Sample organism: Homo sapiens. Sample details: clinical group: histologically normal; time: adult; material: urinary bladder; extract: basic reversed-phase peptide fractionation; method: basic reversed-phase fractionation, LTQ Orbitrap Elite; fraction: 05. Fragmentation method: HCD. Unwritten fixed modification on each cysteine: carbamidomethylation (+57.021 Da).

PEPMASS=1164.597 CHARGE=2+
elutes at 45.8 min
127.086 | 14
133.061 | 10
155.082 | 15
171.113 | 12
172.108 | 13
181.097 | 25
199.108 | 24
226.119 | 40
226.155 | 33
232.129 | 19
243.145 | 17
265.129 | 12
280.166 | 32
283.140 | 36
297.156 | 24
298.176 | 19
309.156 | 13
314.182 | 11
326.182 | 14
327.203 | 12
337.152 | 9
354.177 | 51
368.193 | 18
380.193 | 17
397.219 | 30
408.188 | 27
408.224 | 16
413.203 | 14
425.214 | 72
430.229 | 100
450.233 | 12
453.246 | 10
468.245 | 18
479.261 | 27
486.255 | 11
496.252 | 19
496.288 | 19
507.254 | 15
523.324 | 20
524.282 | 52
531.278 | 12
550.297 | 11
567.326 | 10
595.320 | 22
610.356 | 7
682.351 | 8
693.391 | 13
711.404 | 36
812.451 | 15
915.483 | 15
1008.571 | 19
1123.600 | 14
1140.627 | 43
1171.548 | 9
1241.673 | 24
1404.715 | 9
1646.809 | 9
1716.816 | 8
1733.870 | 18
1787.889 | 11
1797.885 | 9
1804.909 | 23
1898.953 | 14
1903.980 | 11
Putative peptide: GPQAAVASQNYTPKPTVSTPTVN (firm)
Mods: none
Formula: C101H162N28O35
Share of listed intensity explained: 77%
Taxon: Homo sapiens
Precursor neutral mass: 2327.179 Da
Order not fixed by the main ion series: G1-P2, Q9-Y11, P13-K14, P15-S18, P20-T21
What each peak is: 127.086 a2+, 133.061 y1+, 155.082 b2+, 171.113 AV internal, 181.097 TP-H2O internal, 199.108 TP internal, 226.119 PQ internal, 226.155 PK internal, 232.129 y2+, 265.129 b3-H2O+, 280.166 PTV-H2O internal, 283.140 b3+, 297.156 PQA internal, 298.176 PTV internal, 326.182 a4+, 327.203 TPK internal, 337.152 b4-NH3+, 354.177 b4+, 368.193 PQAA internal, 397.219 a5+, 408.188 b5-NH3+, 413.203 y4-NH3+, 425.214 b5+, 430.229 y4+, 486.255 PTVST internal, 496.288 a6+, 507.254 b6-NH3+, 523.324 PKPTV internal, 524.282 b6+, 531.278 y5+, 567.326 a7+, 595.320 b7+, 610.356 PKPTVS internal, 682.351 b8+, 915.483 y9+, 1123.600 y11-NH3+, 1140.627 y11+, 1171.548 b12-NH3+, 1241.673 y12+, 1733.870 y16+, 1787.889 y17-NH3+, 1804.909 y17+, 1898.953 b19+, 1903.980 y18+